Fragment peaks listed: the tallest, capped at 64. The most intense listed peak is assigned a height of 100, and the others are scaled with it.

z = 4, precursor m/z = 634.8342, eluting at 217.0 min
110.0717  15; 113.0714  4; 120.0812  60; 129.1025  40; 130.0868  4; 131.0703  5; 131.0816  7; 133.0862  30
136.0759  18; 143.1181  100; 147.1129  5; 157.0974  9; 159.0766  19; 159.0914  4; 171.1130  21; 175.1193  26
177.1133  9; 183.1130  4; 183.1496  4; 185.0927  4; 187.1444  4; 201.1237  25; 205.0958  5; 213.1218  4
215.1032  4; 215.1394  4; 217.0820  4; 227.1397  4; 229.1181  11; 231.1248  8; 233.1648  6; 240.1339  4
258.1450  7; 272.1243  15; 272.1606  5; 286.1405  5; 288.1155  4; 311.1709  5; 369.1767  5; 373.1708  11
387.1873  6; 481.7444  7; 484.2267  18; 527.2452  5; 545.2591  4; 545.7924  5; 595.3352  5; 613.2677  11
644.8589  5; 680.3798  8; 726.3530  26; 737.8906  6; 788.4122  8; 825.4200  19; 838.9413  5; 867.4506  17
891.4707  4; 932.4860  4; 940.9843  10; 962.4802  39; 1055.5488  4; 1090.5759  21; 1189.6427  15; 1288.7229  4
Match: GITGVDLFGTTDAVVKHVLEGHDR
Reliability: 99%
Modified residues: none
Elemental formula: C111H178N32O36
Theoretical neutral mass: 2535.3082 Da
Error: -0.2 ppm
Explained intensity: 81%
Protein match: Coatomer subunit alpha (COPA, P53621)
Taxon: Homo sapiens
Precursor neutral mass: 2535.308 Da
Order not shown by the fragments: G1-I2, G4-L7, G21-D23
Assigned peaks:
110.0717	imm(H)
120.0812	imm(F)
129.1025	internal-GV-CO
131.0816	internal-TG-CO
143.1181	a(2)
157.0974	internal-GV
159.0766	internal-TG
171.1130	b(2)
175.1193	y(1)
187.1444	internal-IT-CO
201.1237	internal-DL-CO
205.0958	y(5)^3
215.1032	internal-VD
215.1394	internal-IT
217.0820	internal-TD
229.1181	internal-DL
240.1339	internal-TGV-H2O
258.1450	internal-TGV
272.1243	internal-GVD
272.1606	b(3)
286.1405	internal-DAV
311.1709	b(4)-H2O
373.1708	internal-TGVD
387.1873	internal-TDAV
481.7444	y(8)^2
484.2267	y(4)
545.7924	y(9)^2
613.2677	y(5)
644.8589	y(11)^2
680.3798	y(12)^2
726.3530	y(6)
737.8906	y(13)^2
788.4122	y(14)^2
825.4200	y(7)
838.9413	y(15)^2
867.4506	y(16)^2
940.9843	y(17)^2
962.4802	y(8)
1090.5759	y(9)
1189.6427	y(10)
1288.7229	y(11)

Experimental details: The sample was prepared from Homo sapiens. Experimental condition: material: peripheral blood mononuclear cells; treatment: untreated control; extract: cytoplasmic proteins; method: LC-MS/MS, Q Exactive. Digested with trypsin. Peptides were fragmented with HCD.